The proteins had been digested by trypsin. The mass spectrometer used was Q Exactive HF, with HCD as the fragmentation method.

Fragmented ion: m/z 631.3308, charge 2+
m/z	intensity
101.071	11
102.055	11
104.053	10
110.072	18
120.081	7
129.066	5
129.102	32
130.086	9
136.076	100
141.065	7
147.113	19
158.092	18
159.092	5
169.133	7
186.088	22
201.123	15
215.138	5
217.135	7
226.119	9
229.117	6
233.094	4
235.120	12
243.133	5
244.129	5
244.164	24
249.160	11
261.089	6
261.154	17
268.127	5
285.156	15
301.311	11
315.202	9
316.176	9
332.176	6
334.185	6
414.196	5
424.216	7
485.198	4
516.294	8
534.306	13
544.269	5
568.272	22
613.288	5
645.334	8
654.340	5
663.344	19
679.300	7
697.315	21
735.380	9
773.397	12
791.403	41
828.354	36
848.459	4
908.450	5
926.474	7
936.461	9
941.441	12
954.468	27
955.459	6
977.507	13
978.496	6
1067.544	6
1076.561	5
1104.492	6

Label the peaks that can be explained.
147.113: y1 +K
244.164: y2 +P
315.202: y3 +A
735.380: y6 +YAW
848.459: y7 +I
977.507: y8 +E
1076.561: y9 +V
186.088: b2 +NA
285.156: b3 +V
414.196: b4 +E
129.102: y1-H2O
130.086: y1-NH3
268.127: b3-NH3
158.092: a2
102.055: Imm-E
136.076: Imm-Y
159.092: Imm-W

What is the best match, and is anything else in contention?
  NAVEIYAWAPK: very high, 99%

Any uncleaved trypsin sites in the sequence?
None.